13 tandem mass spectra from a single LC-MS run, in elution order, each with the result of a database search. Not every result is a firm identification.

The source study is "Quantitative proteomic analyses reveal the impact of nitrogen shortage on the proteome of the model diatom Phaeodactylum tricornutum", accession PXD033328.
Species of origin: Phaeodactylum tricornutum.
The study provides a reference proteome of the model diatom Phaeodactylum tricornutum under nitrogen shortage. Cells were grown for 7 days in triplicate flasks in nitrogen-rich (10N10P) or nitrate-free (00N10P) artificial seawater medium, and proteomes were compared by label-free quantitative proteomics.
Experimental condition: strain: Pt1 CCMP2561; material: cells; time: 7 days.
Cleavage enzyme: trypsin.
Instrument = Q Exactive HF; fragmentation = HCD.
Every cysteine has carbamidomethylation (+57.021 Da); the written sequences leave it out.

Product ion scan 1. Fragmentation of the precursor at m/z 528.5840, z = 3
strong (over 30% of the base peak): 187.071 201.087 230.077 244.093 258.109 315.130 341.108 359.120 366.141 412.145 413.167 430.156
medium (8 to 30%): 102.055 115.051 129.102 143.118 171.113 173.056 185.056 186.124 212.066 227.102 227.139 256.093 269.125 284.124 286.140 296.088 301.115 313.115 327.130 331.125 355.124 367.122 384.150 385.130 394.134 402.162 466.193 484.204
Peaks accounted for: 129.102 y1-H2O, 186.124 a2
Ranking:
- NVQTSVDNTM(ox)ASTAK isolated at M+1 (prob. 45%)

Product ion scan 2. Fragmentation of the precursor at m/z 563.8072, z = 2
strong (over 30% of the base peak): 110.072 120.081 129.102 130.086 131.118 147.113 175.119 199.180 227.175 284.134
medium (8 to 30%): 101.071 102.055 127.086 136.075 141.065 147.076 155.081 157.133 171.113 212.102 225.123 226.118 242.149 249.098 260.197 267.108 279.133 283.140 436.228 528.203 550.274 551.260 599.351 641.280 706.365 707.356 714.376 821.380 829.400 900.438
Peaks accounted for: 147.113 y1 +K, 260.197 y2 +I, 599.351 y6, 714.376 y7 +N(deam), 829.400 y8 +D, 900.438 y9 +A, 227.175 b2 +LL, 129.102 y1-H2O, 130.086 y1-NH3, 199.180 a2, 212.102 int. GGP, 283.140 int. GPQ, 101.071 imm(Q)
Ranking:
- LLADN(deam)GGPQIK (prob. 99%)
Backbone bonds with an ion: 6 of 10
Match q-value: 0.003

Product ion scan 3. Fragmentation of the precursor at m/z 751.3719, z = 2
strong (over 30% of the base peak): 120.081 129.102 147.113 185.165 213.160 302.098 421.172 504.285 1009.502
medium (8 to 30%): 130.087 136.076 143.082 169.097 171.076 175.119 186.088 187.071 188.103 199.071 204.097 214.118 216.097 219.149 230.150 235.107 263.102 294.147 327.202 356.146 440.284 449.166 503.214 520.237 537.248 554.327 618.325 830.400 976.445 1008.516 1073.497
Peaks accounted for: 147.113 y1 +K, 830.400 y8, 129.102 y1-H2O, 130.087 y1-NH3, 199.071 b2-H2O, 136.076 imm(Y)
Ranking:
- ESANPAVAATGYGYK isolated at M+3 (prob. 50%)

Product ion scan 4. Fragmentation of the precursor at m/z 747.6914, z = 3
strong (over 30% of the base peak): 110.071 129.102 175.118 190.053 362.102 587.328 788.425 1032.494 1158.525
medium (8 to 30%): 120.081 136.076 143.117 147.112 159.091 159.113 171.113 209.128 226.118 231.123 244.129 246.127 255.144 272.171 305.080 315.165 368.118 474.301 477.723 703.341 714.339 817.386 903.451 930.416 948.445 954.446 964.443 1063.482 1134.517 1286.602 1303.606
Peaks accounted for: 175.118 y1 +R, 272.171 y2 +P, 587.328 y5 +PFA, 817.386 y7 +DD, 954.446 y8 +H, 477.723 y8(2+), 714.339 b6, 930.416 b8 +SE, 1158.525 b10 +LD, 255.144 y2-NH3, 703.341 b12-H2O(2+), 244.129 int. DK, 368.118 int. HDD, 110.071 imm(H), 120.081 imm(F)
Ranking:
- VLDRDDSELDKHDDPFAPR isolated at M+1 (prob. 90%)
Backbone bonds with an ion: 8 of 18
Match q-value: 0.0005

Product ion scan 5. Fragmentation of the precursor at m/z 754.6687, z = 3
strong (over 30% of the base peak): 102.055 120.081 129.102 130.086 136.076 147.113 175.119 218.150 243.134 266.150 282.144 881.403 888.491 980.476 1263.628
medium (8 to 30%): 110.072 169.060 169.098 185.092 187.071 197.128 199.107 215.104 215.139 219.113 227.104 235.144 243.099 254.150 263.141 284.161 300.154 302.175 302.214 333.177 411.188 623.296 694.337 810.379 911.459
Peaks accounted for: 147.113 y1 +K, 218.150 y2 +A, 215.139 b2 +TI, 129.102 y1-H2O, 130.086 y1-NH3, 197.128 b2-H2O, 102.055 imm(E), 110.072 imm(H), 136.076 imm(Y)
Ranking:
- TITDDEEGDKEDEYLPHGAK (prob. 20%)
- DVQQPMEEASALM(ox)NHTESAR isolated at M+2 (prob. 5%)

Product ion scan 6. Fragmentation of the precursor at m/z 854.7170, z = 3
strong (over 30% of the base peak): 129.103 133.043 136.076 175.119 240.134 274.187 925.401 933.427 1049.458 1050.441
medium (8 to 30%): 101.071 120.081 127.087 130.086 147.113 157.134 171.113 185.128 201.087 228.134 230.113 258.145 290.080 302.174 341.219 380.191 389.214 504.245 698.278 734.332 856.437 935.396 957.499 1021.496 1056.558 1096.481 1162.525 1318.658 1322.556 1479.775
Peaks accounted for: 175.119 y1 +R, 274.187 y2 +V, 389.214 y3 +D, 504.245 y4 +D, 734.332 y6 +TE, 935.396 y8 +NS, 1049.458 y10 +GG, 1162.525 y11 +L, 1322.556 y12 +C, 698.278 b6, 925.401 b8 +VQ, 157.134 int. IA-CO, 171.113 int. LG, 185.128 int. IA, 201.087 int. AE, 228.134 int. VQ, 290.080 int. EC, 341.219 int. VQI, 101.071 imm(Q), 133.043 imm(C(cam)), 136.076 imm(Y)
Ranking:
- KM(ox)GYSDVQIAECLGGNSTEDDVR isolated at M+2 (prob. 99%)
Backbone bonds with an ion: 11 of 22
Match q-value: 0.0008

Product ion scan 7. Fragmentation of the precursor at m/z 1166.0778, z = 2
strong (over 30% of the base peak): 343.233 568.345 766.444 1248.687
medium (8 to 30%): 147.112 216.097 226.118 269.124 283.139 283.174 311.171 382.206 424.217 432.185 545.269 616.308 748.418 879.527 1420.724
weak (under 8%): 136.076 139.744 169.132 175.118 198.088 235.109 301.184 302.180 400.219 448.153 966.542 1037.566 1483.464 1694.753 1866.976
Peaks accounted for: 147.112 y1 +K, 343.233 y3 +PV, 568.345 y5 +PQ, 766.444 y7 +PT, 879.527 y8 +I, 1248.687 y12, 216.097 b3 +GGT, 400.219 b5 +IA, 198.088 b3-H2O, 311.171 b4-H2O, 382.206 b5-H2O, 545.269 b6-H2O, 616.308 b7-H2O, 226.118 int. PQ, 235.109 int. AY, 283.139 int. PNA, 424.217 int. PTPQ, 136.076 imm(Y)
Ranking:
- GGTIAYAQM(ox)GDPNASIPTPQPVK isolated at M+2 (prob. 85%)
Backbone bonds with an ion: 8 of 22
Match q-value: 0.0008

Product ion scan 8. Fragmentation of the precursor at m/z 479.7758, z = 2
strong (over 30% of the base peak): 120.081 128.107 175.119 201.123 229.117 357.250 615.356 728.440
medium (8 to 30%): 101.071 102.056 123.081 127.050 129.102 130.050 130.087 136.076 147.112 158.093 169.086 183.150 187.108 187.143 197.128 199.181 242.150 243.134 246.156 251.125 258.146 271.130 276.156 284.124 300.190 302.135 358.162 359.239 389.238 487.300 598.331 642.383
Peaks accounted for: 147.112 y1 +K, 276.156 y2 +E, 389.238 y3 +L, 271.130 b2 +(ac)-LD, 358.162 b3 +S, 129.102 y1-H2O, 130.087 y1-NH3, 258.146 y2-H2O, 128.107 a1, 243.134 a2, 284.124 int. DSV-H2O, 302.135 int. DSV, 102.056 imm(E)
Ranking:
- (ac)-LDSVLLEK (prob. 90%)
Backbone bonds with an ion: 5 of 7
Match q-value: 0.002

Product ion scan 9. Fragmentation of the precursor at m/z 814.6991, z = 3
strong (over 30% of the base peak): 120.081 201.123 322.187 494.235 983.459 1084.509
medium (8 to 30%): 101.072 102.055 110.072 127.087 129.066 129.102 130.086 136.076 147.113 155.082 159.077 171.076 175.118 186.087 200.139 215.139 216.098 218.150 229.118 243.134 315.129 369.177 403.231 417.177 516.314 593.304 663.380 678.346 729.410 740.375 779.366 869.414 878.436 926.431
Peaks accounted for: 147.113 y1 +K, 218.150 y2 +A, 678.346 y6, 216.098 b2 +NT, 129.102 y1-H2O, 130.086 y1-NH3, 200.139 y2-H2O, 201.123 y2-NH3, 417.177 int. PGFD, 102.055 imm(E), 110.072 imm(H), 120.081 imm(F), 136.076 imm(Y)
Ranking:
- NTGPGFDDFLEAM(ox)TNHPAEYAK isolated at M+1 (prob. 60%)

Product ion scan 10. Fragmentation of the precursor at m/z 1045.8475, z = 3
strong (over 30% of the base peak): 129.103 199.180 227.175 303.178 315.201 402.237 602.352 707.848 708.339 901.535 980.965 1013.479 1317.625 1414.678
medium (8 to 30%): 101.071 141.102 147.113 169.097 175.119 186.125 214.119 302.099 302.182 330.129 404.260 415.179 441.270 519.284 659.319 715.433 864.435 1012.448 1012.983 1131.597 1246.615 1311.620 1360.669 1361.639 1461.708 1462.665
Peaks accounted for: 175.119 y1 +R, 404.260 y3 +TK, 519.284 y4 +D, 1317.625 y11, 659.319 y11(2+), 1414.678 y12 +P, 707.848 y12(2+), 864.435 y15(2+) +ALQ(deam), 1012.983 y18(2+) +EAP, 1311.620 b12, 1461.708 b14-H2O, 101.071 imm(Q), 1013.479 y18(2+) M+1
Ranking:
- LSGDNQLHFVEAPALQ(deam)PPETQIDDDTKR (prob. 45%)
- LSGDNQLHFVEAPALQPPETQIDDDTKR isolated at M+1 (prob. 30%)
- LSGDN(deam)QLHFVEAPALQPPETQIDDDTKR (prob. 10%)
Deamidation and a 13C precursor both add about 1 Da.

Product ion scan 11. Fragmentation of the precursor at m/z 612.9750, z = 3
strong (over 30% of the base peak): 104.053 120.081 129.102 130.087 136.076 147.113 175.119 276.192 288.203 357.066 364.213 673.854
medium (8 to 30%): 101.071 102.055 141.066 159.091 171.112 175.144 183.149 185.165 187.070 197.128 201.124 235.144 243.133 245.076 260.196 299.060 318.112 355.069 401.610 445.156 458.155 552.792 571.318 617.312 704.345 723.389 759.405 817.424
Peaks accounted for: 175.119 y1 +R, 288.203 y2 +I, 571.318 y5 +PGE, 364.213 y6(2+) +R, 552.792 y9(2+) +YVD, 617.312 y10(2+) +E, 673.854 y11(2+) +L, 723.389 y12(2+) +V, 187.070 b2 +AD, 318.112 b3 +M, 102.055 imm(E), 104.053 imm(M), 136.076 imm(Y)
Ranking:
- ADMAVLEYVDRPGEIR isolated at M+3 (prob. 90%)
Backbone bonds with an ion: 10 of 15
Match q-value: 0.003

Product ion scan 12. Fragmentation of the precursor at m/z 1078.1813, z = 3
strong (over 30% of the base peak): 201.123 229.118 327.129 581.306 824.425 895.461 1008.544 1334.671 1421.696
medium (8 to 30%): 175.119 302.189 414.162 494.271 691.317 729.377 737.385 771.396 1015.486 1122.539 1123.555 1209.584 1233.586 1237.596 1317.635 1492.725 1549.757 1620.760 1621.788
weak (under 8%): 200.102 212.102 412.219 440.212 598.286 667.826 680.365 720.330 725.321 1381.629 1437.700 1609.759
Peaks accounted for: 175.119 y1 +R, 1437.700 y14, 229.118 b2 +VE, 771.396 b7, 1015.486 b9 +PM(ox), 1233.586 b11 +FA, 1122.539 y11-NH3, 201.123 a2, 200.102 int. AAG, 327.129 int. PND, 414.162 int. SPND, 440.212 int. PNDL, 598.286 int. PNDLAS
Ranking:
- VEVDTARPM(ox)FAMSAAAGASPNDLASGVTASYR isolated at M+3 (prob. 55%)

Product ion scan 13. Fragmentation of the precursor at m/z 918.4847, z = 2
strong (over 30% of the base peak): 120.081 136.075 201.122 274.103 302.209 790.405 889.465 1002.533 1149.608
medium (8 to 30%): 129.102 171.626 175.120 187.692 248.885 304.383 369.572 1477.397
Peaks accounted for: 790.405 y7, 889.465 y8 +V, 1002.533 y9 +L, 1149.608 y10 +F, 201.122 b2 +VT, 129.102 y1-H2O, 274.103 int. TGD, 120.081 imm(F)
Ranking:
- VTGDLAQFLVANDLTEK isolated at M+2 (prob. 90%)
Backbone bonds with an ion: 5 of 16
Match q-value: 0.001